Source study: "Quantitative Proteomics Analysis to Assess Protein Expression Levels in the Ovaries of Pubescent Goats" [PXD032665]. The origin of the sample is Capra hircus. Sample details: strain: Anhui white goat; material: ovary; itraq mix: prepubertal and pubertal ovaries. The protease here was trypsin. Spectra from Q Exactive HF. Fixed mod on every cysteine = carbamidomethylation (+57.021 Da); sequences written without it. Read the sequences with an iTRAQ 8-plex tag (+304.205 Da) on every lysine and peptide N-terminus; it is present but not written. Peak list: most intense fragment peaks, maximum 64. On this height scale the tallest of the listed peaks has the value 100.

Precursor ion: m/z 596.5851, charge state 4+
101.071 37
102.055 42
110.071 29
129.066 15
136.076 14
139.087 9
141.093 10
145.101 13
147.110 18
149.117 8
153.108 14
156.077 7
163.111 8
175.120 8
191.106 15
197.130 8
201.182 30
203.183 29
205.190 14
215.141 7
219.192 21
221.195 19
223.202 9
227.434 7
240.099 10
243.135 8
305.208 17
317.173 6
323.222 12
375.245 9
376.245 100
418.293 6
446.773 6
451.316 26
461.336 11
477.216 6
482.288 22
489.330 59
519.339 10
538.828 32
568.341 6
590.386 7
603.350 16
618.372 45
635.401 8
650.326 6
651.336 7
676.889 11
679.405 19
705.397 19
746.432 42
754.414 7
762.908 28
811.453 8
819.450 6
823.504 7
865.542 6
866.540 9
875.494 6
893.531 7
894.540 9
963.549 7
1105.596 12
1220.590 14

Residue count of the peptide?
16 residues.

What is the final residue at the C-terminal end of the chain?
The residue is lysine (K).

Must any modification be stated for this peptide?
No, nothing to report.

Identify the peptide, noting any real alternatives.
- ALEQLDGFELAGRPMK - 99%

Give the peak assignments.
{"101.071": "imm Q", "102.055": "imm E", "129.066": "int. AG", "243.135": "int. LE", "376.245": "b1", "446.773": "y5^2+", "451.316": "y1", "461.336": "a2", "482.288": "y6^2+", "489.330": "b2", "538.828": "y7^2+", "590.386": "a3", "603.350": "y8^2+", "618.372": "b3", "676.889": "y9^2+", "679.405": "y3", "705.397": "y10^2+", "746.432": "b4", "762.908": "y11^2+", "819.450": "y12^2+", "875.494": "y5-NH3"}

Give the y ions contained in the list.
y1, y3, y5, y6, y7, y8, y9, y10, y11 and y12.

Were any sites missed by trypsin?
It has none.

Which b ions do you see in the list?
b1, b2, b3 and b4.